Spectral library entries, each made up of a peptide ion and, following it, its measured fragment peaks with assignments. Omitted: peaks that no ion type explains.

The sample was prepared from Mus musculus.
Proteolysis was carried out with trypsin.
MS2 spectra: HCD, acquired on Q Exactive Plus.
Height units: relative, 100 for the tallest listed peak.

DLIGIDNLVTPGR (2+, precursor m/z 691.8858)
143.118; 11.0% <internal IG-CO>
171.113; 14.5% <internal IG>
175.119; 22.9% <y1>
201.123; 65.3% <a2>
229.118; 73.1% <b2>
284.196; 7.1% <internal LIG>
286.140; 11.2% <internal GID>
329.193; 67.7% <y3>
342.202; 11.8% <b3>
371.228; 7.0% <a4>
399.223; 37.4% <b4>
430.241; 60.4% <y4>
529.309; 43.4% <y5>
642.397; 11.6% <y6>
756.436; 33.2% <y7>
871.462; 70.1% <y8>
984.542; 16.2% <y9>
1041.568; 100.0% <y10>
1154.649; 8.6% <y11>
ID confidence: 99%